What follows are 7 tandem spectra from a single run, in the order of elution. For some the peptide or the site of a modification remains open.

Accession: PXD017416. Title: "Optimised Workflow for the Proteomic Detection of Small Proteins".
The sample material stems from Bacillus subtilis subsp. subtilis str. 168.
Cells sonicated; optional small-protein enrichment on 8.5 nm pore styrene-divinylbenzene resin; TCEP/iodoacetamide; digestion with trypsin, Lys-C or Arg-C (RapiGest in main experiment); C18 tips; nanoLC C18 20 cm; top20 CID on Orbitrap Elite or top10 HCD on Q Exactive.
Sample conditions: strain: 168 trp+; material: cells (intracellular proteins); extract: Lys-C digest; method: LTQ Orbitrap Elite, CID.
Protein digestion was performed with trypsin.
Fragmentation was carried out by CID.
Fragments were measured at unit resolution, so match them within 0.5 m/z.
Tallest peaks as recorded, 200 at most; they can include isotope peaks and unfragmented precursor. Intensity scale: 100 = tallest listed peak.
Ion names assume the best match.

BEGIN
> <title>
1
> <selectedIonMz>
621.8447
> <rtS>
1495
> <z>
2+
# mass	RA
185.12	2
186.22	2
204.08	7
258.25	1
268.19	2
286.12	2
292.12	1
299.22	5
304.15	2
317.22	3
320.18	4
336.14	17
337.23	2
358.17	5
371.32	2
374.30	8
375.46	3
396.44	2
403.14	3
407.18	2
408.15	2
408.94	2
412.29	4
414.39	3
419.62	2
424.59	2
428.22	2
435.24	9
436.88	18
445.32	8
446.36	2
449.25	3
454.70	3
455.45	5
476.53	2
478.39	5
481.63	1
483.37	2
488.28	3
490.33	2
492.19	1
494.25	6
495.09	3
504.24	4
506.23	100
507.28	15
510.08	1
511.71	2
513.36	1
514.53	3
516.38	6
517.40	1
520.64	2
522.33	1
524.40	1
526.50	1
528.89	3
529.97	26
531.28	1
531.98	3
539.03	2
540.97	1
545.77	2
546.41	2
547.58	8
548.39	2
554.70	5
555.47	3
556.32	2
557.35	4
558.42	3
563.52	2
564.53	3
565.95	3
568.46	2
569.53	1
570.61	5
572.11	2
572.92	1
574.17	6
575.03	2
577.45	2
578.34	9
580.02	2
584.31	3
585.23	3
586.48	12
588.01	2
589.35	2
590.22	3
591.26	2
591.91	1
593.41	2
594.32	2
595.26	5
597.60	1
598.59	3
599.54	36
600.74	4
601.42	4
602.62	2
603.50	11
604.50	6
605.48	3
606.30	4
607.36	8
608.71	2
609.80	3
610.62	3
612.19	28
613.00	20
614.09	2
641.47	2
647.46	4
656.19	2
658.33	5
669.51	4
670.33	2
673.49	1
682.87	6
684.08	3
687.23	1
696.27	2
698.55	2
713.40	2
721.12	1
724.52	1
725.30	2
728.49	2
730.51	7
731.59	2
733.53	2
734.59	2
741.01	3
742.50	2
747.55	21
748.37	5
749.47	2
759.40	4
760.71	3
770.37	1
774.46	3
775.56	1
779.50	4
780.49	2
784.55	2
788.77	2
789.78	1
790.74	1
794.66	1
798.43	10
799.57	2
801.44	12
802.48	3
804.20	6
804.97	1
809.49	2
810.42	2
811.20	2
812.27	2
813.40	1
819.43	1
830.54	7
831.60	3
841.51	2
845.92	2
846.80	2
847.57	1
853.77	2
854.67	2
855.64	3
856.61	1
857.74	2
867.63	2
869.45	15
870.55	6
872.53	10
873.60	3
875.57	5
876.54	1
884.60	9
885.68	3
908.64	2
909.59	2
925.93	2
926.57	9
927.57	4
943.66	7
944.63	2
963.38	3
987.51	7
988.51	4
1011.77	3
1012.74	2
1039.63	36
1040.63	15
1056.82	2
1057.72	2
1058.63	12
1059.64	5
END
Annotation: none made
Top hit: not identified

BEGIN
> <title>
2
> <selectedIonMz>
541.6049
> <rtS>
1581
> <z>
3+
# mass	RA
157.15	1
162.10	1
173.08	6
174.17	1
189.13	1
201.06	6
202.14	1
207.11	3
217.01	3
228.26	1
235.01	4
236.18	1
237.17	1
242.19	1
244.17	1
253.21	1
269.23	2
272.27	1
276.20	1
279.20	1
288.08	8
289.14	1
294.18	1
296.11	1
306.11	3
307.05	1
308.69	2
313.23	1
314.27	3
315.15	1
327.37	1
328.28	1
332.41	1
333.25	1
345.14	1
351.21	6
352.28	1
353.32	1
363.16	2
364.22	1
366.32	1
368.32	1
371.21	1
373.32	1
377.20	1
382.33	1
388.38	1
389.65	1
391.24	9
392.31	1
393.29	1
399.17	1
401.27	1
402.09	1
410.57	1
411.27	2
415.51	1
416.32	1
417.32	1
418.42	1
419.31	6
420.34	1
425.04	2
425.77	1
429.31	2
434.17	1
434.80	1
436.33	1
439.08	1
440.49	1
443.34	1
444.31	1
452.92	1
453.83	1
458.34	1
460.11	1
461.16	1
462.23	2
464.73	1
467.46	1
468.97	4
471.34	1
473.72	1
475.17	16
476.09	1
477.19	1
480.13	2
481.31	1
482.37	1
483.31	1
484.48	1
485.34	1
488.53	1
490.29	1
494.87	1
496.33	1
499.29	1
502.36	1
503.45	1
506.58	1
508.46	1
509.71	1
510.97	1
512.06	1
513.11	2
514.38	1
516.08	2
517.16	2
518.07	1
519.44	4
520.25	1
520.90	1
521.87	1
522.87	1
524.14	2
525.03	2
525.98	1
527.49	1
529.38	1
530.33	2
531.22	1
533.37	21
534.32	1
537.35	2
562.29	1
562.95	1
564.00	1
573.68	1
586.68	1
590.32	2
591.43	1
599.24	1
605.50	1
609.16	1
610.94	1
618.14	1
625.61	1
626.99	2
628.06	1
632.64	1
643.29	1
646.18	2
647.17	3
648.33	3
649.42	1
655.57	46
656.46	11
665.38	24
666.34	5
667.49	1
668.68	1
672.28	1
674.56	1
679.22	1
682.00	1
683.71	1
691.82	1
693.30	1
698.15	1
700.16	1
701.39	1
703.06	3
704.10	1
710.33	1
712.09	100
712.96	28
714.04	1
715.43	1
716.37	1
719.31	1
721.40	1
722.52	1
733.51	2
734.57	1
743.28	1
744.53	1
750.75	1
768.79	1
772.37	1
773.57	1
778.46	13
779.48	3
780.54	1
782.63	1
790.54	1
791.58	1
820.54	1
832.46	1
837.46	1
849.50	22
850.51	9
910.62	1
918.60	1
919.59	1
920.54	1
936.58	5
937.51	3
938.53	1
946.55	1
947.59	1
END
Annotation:
mz,ion
173.08,a2
201.06,b2
314.27,b3
475.17,y11+++ or y7-H2O++
626.99,y9++
655.57,y10++
712.09,y11++
Top hit: SLIGERFTEE(+57.02)EQK (less likely, 25%); else SLIGERFTEEE(+57.02)QK (less likely, 25%); else SLIGERFTE(+57.02)EEQK (less likely, 20%)

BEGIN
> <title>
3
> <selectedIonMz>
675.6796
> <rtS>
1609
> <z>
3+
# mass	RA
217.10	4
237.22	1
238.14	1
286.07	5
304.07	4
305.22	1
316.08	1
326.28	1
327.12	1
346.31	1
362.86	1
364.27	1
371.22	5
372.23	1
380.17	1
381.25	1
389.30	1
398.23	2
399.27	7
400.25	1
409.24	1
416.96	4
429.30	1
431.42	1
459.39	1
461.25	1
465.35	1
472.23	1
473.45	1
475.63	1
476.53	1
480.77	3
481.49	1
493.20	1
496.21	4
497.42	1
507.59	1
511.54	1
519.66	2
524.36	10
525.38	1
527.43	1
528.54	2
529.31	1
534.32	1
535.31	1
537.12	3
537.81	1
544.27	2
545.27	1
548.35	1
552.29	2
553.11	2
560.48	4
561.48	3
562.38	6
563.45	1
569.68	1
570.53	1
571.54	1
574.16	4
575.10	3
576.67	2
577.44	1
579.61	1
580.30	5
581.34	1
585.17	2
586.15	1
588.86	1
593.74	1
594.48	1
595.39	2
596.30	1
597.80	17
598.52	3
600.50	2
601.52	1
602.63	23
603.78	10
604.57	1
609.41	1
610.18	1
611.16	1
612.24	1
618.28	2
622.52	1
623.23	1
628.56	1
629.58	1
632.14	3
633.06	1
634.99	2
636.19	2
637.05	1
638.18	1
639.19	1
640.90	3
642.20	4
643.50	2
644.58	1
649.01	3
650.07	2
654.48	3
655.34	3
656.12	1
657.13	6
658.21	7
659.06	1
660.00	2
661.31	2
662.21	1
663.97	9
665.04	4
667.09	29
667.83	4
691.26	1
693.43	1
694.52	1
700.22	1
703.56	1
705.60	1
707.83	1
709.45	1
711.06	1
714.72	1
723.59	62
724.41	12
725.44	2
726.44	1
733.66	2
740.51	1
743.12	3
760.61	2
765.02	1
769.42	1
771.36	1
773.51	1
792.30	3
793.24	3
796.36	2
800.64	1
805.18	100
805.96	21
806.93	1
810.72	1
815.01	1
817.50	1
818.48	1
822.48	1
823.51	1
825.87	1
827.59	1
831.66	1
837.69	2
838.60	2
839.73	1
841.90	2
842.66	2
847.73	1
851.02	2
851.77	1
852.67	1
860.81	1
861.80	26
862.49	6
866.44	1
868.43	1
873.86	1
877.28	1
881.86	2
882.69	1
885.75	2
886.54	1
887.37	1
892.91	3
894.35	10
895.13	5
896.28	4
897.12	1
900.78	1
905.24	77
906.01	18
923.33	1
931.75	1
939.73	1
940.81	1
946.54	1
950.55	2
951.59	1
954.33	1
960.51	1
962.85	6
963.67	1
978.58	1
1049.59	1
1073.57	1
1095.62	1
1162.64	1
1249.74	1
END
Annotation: none made
Top hit: none found

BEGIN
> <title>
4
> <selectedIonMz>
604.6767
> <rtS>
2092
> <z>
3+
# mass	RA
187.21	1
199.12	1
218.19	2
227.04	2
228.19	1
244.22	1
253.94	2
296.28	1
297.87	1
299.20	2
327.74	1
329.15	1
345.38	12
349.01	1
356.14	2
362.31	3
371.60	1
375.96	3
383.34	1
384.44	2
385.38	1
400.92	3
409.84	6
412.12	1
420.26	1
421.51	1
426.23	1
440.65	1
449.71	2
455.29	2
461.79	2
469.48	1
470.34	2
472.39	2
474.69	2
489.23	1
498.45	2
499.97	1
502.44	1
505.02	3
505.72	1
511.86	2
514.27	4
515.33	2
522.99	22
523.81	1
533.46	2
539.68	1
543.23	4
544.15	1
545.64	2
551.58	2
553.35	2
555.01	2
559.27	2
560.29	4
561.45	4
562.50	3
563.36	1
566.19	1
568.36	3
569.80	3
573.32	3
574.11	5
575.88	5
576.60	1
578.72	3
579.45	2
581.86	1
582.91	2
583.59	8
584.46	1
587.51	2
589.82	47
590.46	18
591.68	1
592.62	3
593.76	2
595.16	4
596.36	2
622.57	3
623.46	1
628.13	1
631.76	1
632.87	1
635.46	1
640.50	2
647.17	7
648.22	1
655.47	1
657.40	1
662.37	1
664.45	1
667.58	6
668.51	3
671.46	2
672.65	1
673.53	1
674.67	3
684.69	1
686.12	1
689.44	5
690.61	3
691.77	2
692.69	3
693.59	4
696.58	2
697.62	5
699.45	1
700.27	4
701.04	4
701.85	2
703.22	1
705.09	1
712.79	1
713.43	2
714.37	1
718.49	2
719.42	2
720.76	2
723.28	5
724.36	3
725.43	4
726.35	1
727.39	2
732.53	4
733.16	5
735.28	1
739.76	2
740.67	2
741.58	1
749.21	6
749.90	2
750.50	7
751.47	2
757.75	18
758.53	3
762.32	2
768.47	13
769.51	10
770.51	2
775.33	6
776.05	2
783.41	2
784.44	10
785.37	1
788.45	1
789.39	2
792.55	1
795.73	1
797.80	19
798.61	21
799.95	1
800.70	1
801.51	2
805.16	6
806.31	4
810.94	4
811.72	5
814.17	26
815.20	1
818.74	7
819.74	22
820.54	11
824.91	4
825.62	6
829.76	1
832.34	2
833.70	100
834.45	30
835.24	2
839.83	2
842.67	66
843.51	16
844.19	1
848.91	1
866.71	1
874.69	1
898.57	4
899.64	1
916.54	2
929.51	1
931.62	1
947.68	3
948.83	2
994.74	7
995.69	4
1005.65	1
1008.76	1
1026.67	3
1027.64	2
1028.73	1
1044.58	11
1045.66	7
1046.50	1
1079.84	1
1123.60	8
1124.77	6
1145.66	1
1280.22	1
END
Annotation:
mz,ion
218.19,y2
345.38,y6++
522.99,y9++
568.36,b5
573.32,y10++
667.58,b6
668.51,b6 M+1
689.44,y6
732.53,b13++
750.50,b7-H2O
757.75,y13++
768.47,b7
797.80,b14++
814.17,y14++
833.70,b15++
842.67,y15++
994.74,b9
995.69,b9 M+1
1044.58,y9
1045.66,y9 M+1
1123.60,b10
1124.77,b10 M+1
Top hit: (+57.02)-AGLIRVTPEELRAMAK (highly likely, 85%)
Order not shown by the fragments: I4-R5, P8-E9, L11-A13

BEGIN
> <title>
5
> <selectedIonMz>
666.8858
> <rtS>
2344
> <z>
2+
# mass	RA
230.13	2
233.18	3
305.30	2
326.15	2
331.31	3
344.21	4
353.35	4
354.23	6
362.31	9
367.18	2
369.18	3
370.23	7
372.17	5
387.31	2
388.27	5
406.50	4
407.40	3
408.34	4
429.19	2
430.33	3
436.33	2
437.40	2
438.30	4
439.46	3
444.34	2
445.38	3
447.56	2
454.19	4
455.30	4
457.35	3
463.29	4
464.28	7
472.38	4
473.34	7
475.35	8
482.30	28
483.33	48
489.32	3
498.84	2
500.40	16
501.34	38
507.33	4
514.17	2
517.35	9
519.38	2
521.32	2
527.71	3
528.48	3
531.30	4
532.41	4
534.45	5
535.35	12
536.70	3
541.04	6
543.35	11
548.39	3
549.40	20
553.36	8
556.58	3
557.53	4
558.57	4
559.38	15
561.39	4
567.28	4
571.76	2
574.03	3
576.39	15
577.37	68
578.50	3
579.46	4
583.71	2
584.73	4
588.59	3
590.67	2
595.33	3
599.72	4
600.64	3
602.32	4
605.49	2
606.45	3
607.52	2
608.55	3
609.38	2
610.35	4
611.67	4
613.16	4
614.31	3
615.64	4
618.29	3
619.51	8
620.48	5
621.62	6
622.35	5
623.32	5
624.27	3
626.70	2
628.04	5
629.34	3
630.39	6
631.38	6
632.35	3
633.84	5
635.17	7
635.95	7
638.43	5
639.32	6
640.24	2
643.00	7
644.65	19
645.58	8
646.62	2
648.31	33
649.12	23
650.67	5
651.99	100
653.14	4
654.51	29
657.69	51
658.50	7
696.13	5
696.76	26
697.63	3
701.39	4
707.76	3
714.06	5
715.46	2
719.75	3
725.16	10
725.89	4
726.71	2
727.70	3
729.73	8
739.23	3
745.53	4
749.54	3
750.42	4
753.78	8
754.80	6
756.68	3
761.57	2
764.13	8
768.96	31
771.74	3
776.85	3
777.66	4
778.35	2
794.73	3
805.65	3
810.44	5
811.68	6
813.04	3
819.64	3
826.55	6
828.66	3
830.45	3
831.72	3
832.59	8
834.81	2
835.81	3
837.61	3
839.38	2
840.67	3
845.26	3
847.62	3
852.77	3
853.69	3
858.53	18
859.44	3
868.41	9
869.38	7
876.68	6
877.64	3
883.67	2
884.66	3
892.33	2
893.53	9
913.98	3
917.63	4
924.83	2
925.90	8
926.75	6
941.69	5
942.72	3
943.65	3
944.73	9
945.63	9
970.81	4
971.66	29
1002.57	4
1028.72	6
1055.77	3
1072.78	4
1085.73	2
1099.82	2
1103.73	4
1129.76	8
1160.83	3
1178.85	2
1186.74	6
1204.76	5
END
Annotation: none made
Top hit: unidentified

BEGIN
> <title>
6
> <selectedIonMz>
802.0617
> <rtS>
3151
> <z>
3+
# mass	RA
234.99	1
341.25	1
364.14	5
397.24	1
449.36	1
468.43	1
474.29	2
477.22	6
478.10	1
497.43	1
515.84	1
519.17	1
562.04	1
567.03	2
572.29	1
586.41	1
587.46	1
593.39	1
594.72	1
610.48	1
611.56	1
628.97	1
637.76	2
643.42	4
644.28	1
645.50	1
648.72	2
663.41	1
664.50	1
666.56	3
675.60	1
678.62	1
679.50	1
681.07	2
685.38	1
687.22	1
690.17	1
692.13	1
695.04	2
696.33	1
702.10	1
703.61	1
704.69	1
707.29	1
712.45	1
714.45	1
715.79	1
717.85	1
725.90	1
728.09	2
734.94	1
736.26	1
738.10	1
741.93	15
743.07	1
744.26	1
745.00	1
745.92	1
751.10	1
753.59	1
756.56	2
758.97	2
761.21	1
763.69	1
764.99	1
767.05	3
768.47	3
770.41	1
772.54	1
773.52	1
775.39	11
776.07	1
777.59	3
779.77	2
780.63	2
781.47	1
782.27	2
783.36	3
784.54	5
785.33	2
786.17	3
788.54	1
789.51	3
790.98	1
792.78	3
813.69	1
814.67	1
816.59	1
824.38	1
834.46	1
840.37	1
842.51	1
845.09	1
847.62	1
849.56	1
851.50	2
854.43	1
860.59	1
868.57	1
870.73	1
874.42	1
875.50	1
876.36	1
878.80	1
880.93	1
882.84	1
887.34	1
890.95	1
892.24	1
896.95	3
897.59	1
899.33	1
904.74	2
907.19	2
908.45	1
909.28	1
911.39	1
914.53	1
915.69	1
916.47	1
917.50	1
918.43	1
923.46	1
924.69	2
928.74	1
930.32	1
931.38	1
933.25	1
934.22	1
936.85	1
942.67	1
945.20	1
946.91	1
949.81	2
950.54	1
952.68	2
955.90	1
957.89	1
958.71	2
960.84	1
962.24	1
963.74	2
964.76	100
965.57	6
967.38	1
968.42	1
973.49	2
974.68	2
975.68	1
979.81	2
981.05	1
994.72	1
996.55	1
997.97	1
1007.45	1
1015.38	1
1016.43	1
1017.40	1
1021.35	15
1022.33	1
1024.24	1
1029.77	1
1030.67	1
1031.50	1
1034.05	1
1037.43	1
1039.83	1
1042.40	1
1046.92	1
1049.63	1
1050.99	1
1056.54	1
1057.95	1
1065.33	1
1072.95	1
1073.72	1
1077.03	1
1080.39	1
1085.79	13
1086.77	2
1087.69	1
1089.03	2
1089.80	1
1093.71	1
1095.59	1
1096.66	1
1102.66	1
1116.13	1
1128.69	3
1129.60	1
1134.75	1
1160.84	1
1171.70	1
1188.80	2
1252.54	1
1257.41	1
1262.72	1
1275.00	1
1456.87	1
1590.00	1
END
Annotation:
mz,ion
364.14,b3
477.22,b4
478.10,b4 M+1
643.42,y16+++
666.56,y5
681.07,y17+++
851.50,y14++
964.76,y16++
1021.35,y17++
1085.79,y18++
Top hit: AYELPELPYAYDALEPH(+57.02)IDK (about even, 50%); else AYELPELPYAYDALEPHID(+57.02)K (less likely, 10%); else AYELPELPYAYDALE(+57.02)PHIDK (less likely, 10%)

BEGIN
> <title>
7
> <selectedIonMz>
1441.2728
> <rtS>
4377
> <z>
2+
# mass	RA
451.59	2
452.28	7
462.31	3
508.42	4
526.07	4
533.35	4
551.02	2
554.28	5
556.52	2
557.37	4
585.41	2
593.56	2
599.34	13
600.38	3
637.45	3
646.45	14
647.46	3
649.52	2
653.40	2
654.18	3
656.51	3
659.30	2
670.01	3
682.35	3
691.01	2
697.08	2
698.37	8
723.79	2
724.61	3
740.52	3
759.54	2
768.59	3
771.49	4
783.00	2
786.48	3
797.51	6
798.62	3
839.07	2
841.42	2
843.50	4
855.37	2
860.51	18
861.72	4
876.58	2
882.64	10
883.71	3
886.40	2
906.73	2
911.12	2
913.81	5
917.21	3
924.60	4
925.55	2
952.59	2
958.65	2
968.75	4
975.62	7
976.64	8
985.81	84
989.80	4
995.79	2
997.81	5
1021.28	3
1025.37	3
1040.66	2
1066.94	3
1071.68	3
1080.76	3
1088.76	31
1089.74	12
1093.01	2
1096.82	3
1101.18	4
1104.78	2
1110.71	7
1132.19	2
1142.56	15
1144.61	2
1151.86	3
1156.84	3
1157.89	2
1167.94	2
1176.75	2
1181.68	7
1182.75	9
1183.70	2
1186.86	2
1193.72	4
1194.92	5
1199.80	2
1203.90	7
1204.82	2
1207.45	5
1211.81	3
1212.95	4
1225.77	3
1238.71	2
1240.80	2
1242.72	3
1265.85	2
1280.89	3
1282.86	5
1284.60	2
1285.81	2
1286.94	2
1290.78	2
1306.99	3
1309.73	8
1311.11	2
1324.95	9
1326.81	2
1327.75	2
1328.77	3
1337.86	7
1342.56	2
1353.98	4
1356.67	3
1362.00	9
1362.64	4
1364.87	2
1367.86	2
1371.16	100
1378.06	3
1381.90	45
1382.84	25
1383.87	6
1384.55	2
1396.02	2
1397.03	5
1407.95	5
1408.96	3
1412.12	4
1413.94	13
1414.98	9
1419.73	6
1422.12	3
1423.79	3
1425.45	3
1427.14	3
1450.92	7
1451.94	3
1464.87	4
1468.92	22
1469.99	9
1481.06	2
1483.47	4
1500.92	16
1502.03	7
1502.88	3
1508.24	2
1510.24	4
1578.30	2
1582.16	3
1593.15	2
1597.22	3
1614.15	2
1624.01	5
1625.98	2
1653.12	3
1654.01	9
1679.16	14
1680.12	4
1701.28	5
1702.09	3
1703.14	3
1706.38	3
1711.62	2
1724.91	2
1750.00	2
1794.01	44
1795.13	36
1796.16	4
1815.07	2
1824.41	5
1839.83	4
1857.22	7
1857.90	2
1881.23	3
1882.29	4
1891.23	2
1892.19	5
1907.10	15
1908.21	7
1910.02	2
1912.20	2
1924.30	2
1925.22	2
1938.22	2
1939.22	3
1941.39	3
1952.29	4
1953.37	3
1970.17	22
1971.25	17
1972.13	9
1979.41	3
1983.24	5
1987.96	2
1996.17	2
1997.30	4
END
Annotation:
mz,ion
452.28,b5-H2O
462.31,y4
533.35,y5
599.34,b6
600.38,b6 M+1
646.45,y6
647.46,y6 M+1
698.37,b7
759.54,y7
797.51,b8
798.62,b8 M+1
860.51,y8
975.62,y9
985.81,y18++
1071.68,y10-NH3
1088.76,y10
1089.74,y10 M+1
1142.56,y21++
1181.68,b11
1362.00,y26-H2O++
1371.16,y26++
1381.90,b13
1382.84,b13 M+1
1413.94,y13
1414.98,y13 M+1
1450.92,b14-H2O
1451.94,b14-H2O M+1
1468.92,b14
1469.99,b14 M+1
1500.92,y14
1502.03,y14 M+1
1679.16,b16
1680.12,b16 M+1
1794.01,b17
1795.13,b17 M+1
1907.10,b18
1908.21,b18 M+1
1952.29,y18-H2O
1953.37,y18-H2O M+1
1970.17,y18
1971.25,y18 M+1
Top hit: (+26.02)-DGISAEVVDLRTVSPLDIDTIIASVEK (more likely than not, 75%)